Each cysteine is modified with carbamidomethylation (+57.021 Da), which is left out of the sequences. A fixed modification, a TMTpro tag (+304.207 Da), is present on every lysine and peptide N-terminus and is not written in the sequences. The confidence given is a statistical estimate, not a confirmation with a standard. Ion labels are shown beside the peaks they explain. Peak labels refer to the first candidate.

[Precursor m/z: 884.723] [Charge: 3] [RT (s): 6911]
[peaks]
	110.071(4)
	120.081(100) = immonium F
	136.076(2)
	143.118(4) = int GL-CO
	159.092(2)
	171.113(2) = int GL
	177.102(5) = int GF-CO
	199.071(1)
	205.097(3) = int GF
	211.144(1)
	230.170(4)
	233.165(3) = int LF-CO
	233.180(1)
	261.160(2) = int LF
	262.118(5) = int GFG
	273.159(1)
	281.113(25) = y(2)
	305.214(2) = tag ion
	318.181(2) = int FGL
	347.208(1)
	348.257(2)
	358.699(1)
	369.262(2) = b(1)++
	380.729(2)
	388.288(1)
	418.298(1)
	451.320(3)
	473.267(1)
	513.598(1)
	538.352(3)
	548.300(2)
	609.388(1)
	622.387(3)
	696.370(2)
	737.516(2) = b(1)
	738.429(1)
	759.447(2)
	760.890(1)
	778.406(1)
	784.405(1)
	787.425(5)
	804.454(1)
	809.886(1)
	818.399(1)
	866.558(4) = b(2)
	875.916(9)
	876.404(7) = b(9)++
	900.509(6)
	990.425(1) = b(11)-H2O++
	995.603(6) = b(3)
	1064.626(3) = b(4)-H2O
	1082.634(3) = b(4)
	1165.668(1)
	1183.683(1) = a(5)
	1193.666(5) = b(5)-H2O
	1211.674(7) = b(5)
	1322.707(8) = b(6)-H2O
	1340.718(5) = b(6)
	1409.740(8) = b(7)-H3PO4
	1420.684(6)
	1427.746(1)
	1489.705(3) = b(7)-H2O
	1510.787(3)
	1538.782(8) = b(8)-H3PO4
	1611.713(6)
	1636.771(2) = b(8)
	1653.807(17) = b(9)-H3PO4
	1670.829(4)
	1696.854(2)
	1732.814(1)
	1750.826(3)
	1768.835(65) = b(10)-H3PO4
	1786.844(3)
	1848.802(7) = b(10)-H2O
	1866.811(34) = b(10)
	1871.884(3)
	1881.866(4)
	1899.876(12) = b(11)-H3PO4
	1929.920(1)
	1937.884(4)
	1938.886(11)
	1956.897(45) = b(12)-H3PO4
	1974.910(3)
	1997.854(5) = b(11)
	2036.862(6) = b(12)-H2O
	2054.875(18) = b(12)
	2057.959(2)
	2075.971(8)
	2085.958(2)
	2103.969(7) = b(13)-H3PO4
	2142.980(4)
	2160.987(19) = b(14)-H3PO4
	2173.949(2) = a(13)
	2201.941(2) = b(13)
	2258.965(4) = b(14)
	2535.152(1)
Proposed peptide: KEESEES[+79.9663]EDDMGFGLFD (confidence 0.85)
Formula: C98[13C]14H169N20[15N]4O45PS
Intensity explained: 76%
Bonds covered: 14 of 16

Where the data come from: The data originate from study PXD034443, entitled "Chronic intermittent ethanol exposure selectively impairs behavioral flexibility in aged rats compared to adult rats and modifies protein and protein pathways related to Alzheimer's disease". Organism(s): Rattus norvegicus. Sample conditions: material: hippocampus; time: aged (70 weeks old at start); extract: phosphopeptide enrichment; tmt mix: ethanol gavage and water gavage rats; fraction: 5. Enzymatic digestion was performed using trypsin. The measurements were made on Q Exactive HF.